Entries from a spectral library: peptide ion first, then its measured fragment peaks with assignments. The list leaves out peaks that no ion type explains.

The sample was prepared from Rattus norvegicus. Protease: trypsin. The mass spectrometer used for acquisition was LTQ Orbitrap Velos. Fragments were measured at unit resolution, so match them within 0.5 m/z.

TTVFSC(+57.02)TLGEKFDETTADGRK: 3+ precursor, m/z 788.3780
1031.70; 100% "y18(2+)" / 958.13; 65% "y17(2+)"
1081.24; 63% "y19(2+)" / 721.24; 56% "y19(3+)"
914.65; 28% "y16(2+)" / 727.57; 19% "y13(2+)"
688.22; 14% "y18(3+)" / 360.21; 12% "y3"
834.61; 11% "y15(2+)" / 284.10; 11% "b3-H2O"
748.51; 10% "y7" / 647.34; 7% "y6"
546.37; 5% "y5" / 1002.64; 5% "b18(2+)"
1096.47; 4% "b10" / 967.50; 4% "b9"
449.24; 4% "b4" / 475.40; 4% "y4"
634.45; 4% "y11(2+)" / 992.56; 3% "y9"
1131.73; 3% "y20(2+)" / 877.47; 3% "y8"
699.03; 3% "y12(2+)" / 993.47; 3% "y9 M+1"
P(correct): 99%

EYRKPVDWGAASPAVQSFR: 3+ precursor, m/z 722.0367
804.45; 100% "y7" / 891.53; 43% "y8"
805.48; 43% "y7 M+1" / 681.02; 36% "b12(2+)"
962.56; 33% "y9" / 672.07; 31% "b12-H2O(2+)"
637.53; 21% "b11(2+)" / 892.52; 21% "y8 M+1"
679.31; 16% "y18(3+)" / 537.40; 14% "y4"
628.58; 14% "b11-H2O(2+)" / 963.55; 14% "y9 M+1"
888.49; 12% "b7" / 592.93; 11% "b10-H2O(2+)"
636.43; 10% "y5" / 1090.64; 10% "y11"
1033.58; 9% "y10" / 602.02; 8% "b10(2+)"
707.39; 7% "y6" / 1276.64; 7% "y12"
538.38; 6% "y4 M+1" / 1277.64; 5% "y12 M+1"
1091.70; 5% "y11 M+1" / 889.49; 5% "b7 M+1"
449.27; 4% "b3" / 773.48; 4% "b6"
1034.63; 4% "y10 M+1" / 870.47; 4% "b7-H2O"
566.45; 4% "b9(2+)" / 409.35; 3% "y3"
577.35; 3% "b4" / 708.38; 3% "y6 M+1"
431.24; 3% "b3-H2O" / 1342.64; 3% "b12-H2O"
559.37; 2% "b4-H2O" / 1273.62; 2% "b11"
774.56; 2% "b6 M+1"
P(correct): 99%